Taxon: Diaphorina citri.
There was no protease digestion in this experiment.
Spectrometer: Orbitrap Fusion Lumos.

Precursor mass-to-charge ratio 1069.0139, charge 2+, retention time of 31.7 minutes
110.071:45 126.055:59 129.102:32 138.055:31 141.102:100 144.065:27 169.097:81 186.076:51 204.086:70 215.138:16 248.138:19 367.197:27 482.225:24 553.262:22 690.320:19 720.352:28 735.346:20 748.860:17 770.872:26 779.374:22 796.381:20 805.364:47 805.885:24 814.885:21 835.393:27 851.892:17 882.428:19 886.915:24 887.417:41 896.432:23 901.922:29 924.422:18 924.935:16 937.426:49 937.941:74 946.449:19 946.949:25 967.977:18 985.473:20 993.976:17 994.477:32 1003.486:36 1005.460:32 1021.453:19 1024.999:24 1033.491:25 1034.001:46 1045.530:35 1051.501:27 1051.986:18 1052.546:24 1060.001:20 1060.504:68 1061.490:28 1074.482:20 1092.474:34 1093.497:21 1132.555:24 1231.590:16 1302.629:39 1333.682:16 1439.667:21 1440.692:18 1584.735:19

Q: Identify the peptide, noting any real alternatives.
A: APPTADHDSISPLHTSYTLN - high

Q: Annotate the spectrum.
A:
Imm-H: 110.071
a2: 141.102
b2: 169.097
internal TL: 215.138
b3-H2O: 248.138
b4: 367.197
internal PPTAD: 482.225
b6: 553.262
b7: 690.320
b14(2+): 720.352
b15(2+): 770.872
y7: 835.393
b17-H2O(2+): 886.915
b17-H2O(2+) isotope: 887.417
b18-H2O(2+): 937.426
b18(2+): 946.449
b18(2+) isotope: 946.949
b19-H2O(2+): 993.976
b19-H2O(2+) isotope: 994.477
b10: 1005.460
y19(2+): 1033.491
y19(2+) isotope: 1034.001
y9: 1045.530
prec-H2O(2+): 1060.001
prec-NH3(2+): 1060.504
b11-H2O: 1074.482
y10: 1132.555
b13: 1302.629

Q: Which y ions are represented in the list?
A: y7, y9, y10 and y19.

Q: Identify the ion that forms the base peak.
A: Peak at m/z 141.102, assigned a2: the first 2 residues (AP), charge 1+, minus CO.